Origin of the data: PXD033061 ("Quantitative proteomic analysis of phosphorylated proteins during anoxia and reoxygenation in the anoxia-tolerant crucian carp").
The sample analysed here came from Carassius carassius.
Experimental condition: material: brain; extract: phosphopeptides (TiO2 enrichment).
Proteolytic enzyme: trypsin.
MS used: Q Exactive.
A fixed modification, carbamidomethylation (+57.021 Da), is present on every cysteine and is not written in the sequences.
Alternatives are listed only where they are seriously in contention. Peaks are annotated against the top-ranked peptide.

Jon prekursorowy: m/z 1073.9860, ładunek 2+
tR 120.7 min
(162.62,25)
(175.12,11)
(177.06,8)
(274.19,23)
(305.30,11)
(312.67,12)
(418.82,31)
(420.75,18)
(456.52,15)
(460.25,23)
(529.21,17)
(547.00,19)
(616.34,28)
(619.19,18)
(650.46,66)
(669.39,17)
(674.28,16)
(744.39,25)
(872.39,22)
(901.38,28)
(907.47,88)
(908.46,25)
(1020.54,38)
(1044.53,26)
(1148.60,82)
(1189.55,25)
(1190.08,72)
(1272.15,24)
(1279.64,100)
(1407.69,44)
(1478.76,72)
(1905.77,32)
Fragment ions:
175.12  y1
274.19  y2
460.25  y4
616.34  y6
744.39  y7
907.47  y8
1020.54  y9
1148.60  y10
1279.64  y11
1407.69  y12
1478.76  y13
901.38  b8-H3PO4
Match: IQS(ph)MEAQMQLYQGVGEVR
Posterior probability: 99%
Other possibilities: none in contention
Chemical formula: C87H144N25O32PS2; Calculated monoisotopic mass: 2145.9588 Da; Precursor mass error: -0.6 ppm; Matched intensity: 53%